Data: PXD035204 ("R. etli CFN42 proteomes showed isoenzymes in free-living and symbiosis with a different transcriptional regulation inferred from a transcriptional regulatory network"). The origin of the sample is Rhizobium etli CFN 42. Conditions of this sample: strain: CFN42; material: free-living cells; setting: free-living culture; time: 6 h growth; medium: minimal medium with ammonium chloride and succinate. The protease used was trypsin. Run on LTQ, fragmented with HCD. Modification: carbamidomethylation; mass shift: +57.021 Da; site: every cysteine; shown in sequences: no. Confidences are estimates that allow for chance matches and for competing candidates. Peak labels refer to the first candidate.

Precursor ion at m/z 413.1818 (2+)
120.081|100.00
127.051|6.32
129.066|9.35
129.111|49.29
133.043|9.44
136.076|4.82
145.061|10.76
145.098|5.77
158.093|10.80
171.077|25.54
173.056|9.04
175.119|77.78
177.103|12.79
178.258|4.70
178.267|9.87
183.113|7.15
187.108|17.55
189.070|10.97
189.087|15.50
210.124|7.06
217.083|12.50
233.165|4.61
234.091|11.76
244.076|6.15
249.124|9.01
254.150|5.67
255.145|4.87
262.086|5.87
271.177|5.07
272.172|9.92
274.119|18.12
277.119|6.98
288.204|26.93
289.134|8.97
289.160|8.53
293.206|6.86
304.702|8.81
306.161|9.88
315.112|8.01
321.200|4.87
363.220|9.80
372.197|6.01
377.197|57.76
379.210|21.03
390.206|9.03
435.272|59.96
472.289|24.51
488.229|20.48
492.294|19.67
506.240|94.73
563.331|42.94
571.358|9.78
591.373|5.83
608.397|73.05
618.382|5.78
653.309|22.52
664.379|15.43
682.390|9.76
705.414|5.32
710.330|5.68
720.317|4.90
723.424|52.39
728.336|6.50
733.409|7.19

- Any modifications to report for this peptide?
  Modifications to report: none.

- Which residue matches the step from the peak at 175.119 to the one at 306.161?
  The two peaks differ by 131.042; this matches methionine (M), residue mass 131.040.

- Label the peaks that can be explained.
  imm(F) 120.081
a2 145.061
y1-NH3 158.093
b2 173.056
y1 175.119
y2-NH3 289.134
y2 306.161
y3 377.197
y4-H2O 488.229
y4 506.240
y5 653.309
y6 710.330

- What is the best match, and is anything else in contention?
    DGFEAMR, 99%
Another precursor seems to contribute: CTALGFR (2+), giving b2 262.086, y3 379.210, y4 492.294, y5 563.331, y6 664.379